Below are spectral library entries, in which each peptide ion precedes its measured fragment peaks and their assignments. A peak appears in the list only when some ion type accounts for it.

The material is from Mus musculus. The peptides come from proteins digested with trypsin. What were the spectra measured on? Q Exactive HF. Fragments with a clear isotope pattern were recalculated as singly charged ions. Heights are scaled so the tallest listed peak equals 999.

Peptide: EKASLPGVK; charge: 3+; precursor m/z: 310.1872
MZ=147.113; int=345; annotation=y1
MZ=200.632; int=621; annotation=y4(2+)
MZ=240.134; int=147; annotation=b2-18
MZ=246.181; int=130; annotation=y2
MZ=254.150; int=247; annotation=int PGV
MZ=258.145; int=108; annotation=b2
MZ=303.203; int=479; annotation=y3
MZ=398.204; int=333; annotation=b4-18
MZ=400.255; int=999; annotation=y4
MZ=416.214; int=139; annotation=b4
MZ=511.288; int=57; annotation=b5-18
MZ=529.300; int=27; annotation=b5
ID confidence: very high

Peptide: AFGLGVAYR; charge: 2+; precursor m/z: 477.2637
MZ=143.118; int=111; annotation=int GL-28
MZ=157.097; int=12; annotation=int GV
MZ=158.092; int=38; annotation=y1-17
MZ=171.113; int=50; annotation=int GL
MZ=175.119; int=180; annotation=y1
MZ=177.102; int=13; annotation=int FG-28
MZ=191.118; int=524; annotation=a2
MZ=205.097; int=18; annotation=int FG
MZ=207.113; int=14; annotation=int AY-28
MZ=219.113; int=192; annotation=b2
MZ=228.134; int=53; annotation=int GLG
MZ=235.108; int=29; annotation=int AY
MZ=276.135; int=280; annotation=b3
MZ=321.156; int=58; annotation=y2-17
MZ=338.183; int=16; annotation=y2
MZ=375.203; int=11; annotation=int FGLG
MZ=392.194; int=29; annotation=y3-17
MZ=409.220; int=106; annotation=y3
MZ=508.288; int=51; annotation=y4
MZ=565.310; int=693; annotation=y5
MZ=678.394; int=137; annotation=y6
MZ=735.415; int=999; annotation=y7
MZ=882.485; int=24; annotation=y8
ID confidence: very high

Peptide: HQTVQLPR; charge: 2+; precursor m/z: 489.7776
MZ=158.093; int=14; annotation=y1-17
MZ=173.129; int=15; annotation=int TV-28
MZ=175.119; int=68; annotation=y1
MZ=201.124; int=22; annotation=int TV
MZ=212.103; int=15; annotation=int QT-18
MZ=228.135; int=23; annotation=int VQ
MZ=230.114; int=21; annotation=int QT
MZ=248.114; int=58; annotation=b2-18
MZ=249.099; int=208; annotation=b2-17
MZ=255.146; int=130; annotation=y2-17
MZ=266.125; int=331; annotation=b2
MZ=272.172; int=97; annotation=y2
MZ=329.182; int=56; annotation=int QTV
MZ=367.173; int=26; annotation=b3
MZ=368.229; int=11; annotation=y3-17
MZ=385.256; int=59; annotation=y3
MZ=466.242; int=14; annotation=b4
MZ=496.290; int=24; annotation=y4-17
MZ=513.316; int=101; annotation=y4
MZ=594.298; int=31; annotation=b5
MZ=612.384; int=162; annotation=y5
MZ=679.388; int=11; annotation=a6
MZ=689.370; int=14; annotation=b6-18
MZ=695.423; int=34; annotation=y6-18
MZ=707.381; int=28; annotation=b6
MZ=713.432; int=999; annotation=y6
MZ=823.480; int=127; annotation=y7-18
MZ=824.469; int=91; annotation=y7-17
MZ=841.490; int=824; annotation=y7
MZ=978.551; int=875; annotation=p
ID confidence: very high

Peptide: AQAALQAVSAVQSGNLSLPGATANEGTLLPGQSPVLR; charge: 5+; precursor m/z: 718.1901
MZ=175.119; int=31; annotation=y1
MZ=200.103; int=50; annotation=b2
MZ=213.160; int=12; annotation=int VL
MZ=228.134; int=14; annotation=int VQ
MZ=271.140; int=30; annotation=b3
MZ=342.178; int=18; annotation=b4
MZ=455.261; int=40; annotation=b5
MZ=483.791; int=13; annotation=y9(2+)
MZ=484.324; int=27; annotation=y4
MZ=512.246; int=10; annotation=int PGATAN
MZ=554.329; int=30; annotation=y5-17
MZ=566.293; int=37; annotation=b6-17
MZ=571.357; int=39; annotation=y5
MZ=654.356; int=40; annotation=b7
MZ=699.414; int=18; annotation=y6
MZ=753.427; int=65; annotation=b8
MZ=756.436; int=27; annotation=y7
MZ=853.489; int=999; annotation=y8
MZ=893.483; int=27; annotation=b10-18
MZ=966.575; int=44; annotation=y9
MZ=1138.619; int=12; annotation=b12
MZ=1237.724; int=10; annotation=y12
MZ=1509.807; int=11; annotation=b16
MZ=1878.009; int=117; annotation=y19
ID confidence: very high